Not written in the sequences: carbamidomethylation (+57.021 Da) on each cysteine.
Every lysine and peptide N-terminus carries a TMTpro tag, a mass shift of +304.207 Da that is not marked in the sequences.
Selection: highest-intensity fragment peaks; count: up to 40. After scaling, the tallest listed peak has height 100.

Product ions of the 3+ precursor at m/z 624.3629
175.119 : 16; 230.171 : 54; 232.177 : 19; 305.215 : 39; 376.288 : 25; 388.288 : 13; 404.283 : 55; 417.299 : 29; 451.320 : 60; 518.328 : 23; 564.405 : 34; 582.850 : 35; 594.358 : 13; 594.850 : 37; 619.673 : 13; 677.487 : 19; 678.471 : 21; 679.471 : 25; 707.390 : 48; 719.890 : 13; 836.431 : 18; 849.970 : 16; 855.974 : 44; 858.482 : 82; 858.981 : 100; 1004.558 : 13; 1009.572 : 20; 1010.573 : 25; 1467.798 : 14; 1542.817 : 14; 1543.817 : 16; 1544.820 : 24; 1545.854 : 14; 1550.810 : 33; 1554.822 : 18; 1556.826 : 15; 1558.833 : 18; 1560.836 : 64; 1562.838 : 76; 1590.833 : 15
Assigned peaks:
  305.215 whole tag
  376.288 a1
  404.283 b1
  417.299 y4²⁺
  451.320 y1
  518.328 y6²⁺
  564.405 y2
  582.850 y7²⁺
  677.487 y3
  707.390 b4
  836.431 b5
  1467.798 y10
Possible sequences:
1. VSTDESDRLLK	0.99
Modifications: only the fixed ones; Elemental formula: C68[13C]14H141N17[15N]4O27; Monoisotopic mass: 1870.0657 Da; Bond coverage: 7 of 10; Precursor neutral mass: 1870.067 Da

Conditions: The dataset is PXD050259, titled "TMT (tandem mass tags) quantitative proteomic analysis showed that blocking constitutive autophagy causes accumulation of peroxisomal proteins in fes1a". The sample is from Arabidopsis thaliana. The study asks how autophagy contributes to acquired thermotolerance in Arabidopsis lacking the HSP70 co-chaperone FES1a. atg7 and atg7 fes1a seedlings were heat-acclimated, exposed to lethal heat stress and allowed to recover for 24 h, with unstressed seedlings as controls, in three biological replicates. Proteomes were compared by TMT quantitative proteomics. For digestion, trypsin was used. For these measurements the instrument was Q Exactive HF and fragmentation was done by HCD.